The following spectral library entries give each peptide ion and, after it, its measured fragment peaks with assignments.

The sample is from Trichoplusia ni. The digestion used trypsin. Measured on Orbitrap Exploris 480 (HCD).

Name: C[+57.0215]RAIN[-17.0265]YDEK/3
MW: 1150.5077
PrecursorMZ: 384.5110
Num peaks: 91
120.081 42
122.565 33
129.102 999 y1-H2O+
130.086 443 y1-NH3+
133.043 134 a1+
136.076 321 immonium Y
139.086 52
139.980 29
143.118 51
145.076 33
147.113 645 y1+
157.134 79
158.698 32
159.073 128 b2++
167.081 36
172.081 38
178.087 61
180.594 74
194.592 102 b3++
200.139 92
201.124 32
210.124 49
211.119 36
218.150 41
222.124 49
223.107 257
226.131 63
226.155 55
228.133 52
228.623 197
233.092 104 int N[-17.0265]Y-CO
237.136 485
237.150 37
238.120 85
240.134 177
244.165 265
256.129 62
258.145 568 y2-H2O+
261.087 141 int N[-17.0265]Y
276.155 380 y2+
287.171 50
300.112 366 b2-NH3+
304.130 46
311.741 32
313.235 59
315.166 223
317.139 512 b2+
326.691 44
339.204 38
339.683 50
343.156 56
346.176 38
348.694 37
356.953 31
360.181 386 a3+
367.177 116
371.149 167 b3-NH3+
373.171 28 y3-H2O+
376.113 166 int N[-17.0265]YD
388.176 934 b3+
391.183 60 y3+
393.593 40
402.234 55
403.583 39
405.203 105
407.222 36
456.239 62
457.215 50
473.208 44
473.266 55 a4+
484.234 93 b4-NH3+
485.762 112
489.195 42 int IN[-17.0265]YD
496.245 40 y8++
501.262 95 b4+
521.754 320
523.748 29
554.245 69 y4+
567.295 42
570.300 50
596.778 71
603.289 123
615.527 33
633.250 49 y5-H2O+
651.262 586 y5+
651.326 46
764.348 37 y6+
799.370 38
859.344 124 b7-NH3+
876.371 83 b7+
1014.904 36
How sure: 0.90

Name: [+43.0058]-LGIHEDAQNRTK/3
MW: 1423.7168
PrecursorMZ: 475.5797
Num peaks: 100
120.081 26
129.102 651 a1+
130.086 71 y1-NH3+
136.076 37
138.066 20
141.066 28
143.118 146 int GI-CO
147.113 71 y1+
157.097 147 b1+
166.061 34
171.113 72 int GI
214.118 89 b2+
221.128 20
226.119 28
234.123 20
239.114 50 int HE-CO
248.160 36 y2+
249.099 38 int HE-H2O
251.151 42 int IH
259.656 33 y4++
267.109 151 int HE
282.181 37
290.161 81
308.172 156 int GIH
315.172 52 y5-NH3++
323.686 24 y5++
333.167 22
341.685 39
354.687 22
359.203 150 y6++
361.172 40
364.125 24 int HED-H2O
366.847 164 y9+++
372.224 28
382.135 91 int HED
390.209 28
404.261 41 y3+
404.541 48 y10+++
416.718 36 y7++
421.255 30
423.550 156 y11+++
426.192 24
437.214 60 int GIHE
447.233 34
453.173 31 int HEDA
454.729 24
455.238 25
455.570 39
461.244 187
467.721 40
469.903 58 parent-NH3+++
472.232 42 y8-H2O++
481.239 108 y8++
485.720 115
500.293 19 y4-H2O+
501.280 36 y4-NH3+
508.930 47
511.244 22
518.305 239 y4+
531.757 52
532.746 34
540.763 80 y9-H2O++
541.256 194 y9-NH3++
549.768 999 y9++
551.631 44
552.242 83
562.269 25
570.773 21
589.303 27
597.299 21 y10-H2O++
605.805 22
606.310 101 y10++
608.792 22
609.292 25
612.310 36
617.303 93
623.277 47
625.815 63 y11-H2O++
626.309 160 y11-NH3++
629.337 63 y5-NH3+
634.821 579 y11++
640.303 34
646.363 123 y5+
665.323 58
691.304 65
700.372 41 y6-NH3+
704.342 30
708.332 25 b6+
717.400 169 y6+
736.365 26
751.340 20
753.390 26
779.368 25 b7+
815.404 52 y7-NH3+
832.427 292 y7+
833.361 22
943.459 32 y8-H2O+
944.447 78 y8-NH3+
961.470 334 y8+
1098.532 50 y9+
How sure: 0.90